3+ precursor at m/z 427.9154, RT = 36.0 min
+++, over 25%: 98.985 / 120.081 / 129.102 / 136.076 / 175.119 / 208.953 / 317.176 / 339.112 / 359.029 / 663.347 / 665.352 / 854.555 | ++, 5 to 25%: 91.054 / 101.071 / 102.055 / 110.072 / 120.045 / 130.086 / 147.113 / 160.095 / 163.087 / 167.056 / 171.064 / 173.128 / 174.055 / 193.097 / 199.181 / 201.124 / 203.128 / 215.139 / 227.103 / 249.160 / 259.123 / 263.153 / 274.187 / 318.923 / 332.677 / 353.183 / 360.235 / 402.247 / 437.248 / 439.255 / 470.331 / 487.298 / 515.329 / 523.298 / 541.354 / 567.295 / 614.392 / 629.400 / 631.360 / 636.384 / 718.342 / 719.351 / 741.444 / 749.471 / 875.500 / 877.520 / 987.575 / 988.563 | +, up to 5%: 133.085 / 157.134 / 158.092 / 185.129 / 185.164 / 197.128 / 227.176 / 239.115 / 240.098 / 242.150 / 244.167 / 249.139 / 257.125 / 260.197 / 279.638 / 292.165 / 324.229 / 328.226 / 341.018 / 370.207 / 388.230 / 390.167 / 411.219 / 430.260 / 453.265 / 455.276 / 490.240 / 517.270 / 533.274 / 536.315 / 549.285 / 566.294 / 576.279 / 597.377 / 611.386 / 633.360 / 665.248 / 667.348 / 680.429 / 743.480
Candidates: {"YIQQLLYGKR": "99%"}
Mods: none
Formula: C60H96N16O15
Calculated mass: 1280.7241 Da
Precursor error: +0.2 ppm
Share of listed intensity explained: 17%
Backbone bonds with an ion: 6 of 9
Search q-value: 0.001
Source protein: Proteasome subunit beta (PRE7, A0A1D8PLK1)
Observed mass: 1280.724 Da
Peak annotations:
  136.08 imm Y
  175.12 y1
  523.30 y4
  249.16 a2
  749.47 y6
  636.38 y5
  988.56 y8-NH3
  360.24 y3
  877.52 y7
  101.07 imm Q
  158.09 y1-NH3
  533.27 b4

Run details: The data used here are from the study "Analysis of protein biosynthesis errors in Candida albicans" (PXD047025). Organism: Candida albicans. Experimental condition: strain: T0; genotype: wild type; material: cells; medium: YPD; time: exponential phase (OD 1.0-1.5). The digesting enzyme was trypsin. MS instrument: Q Exactive.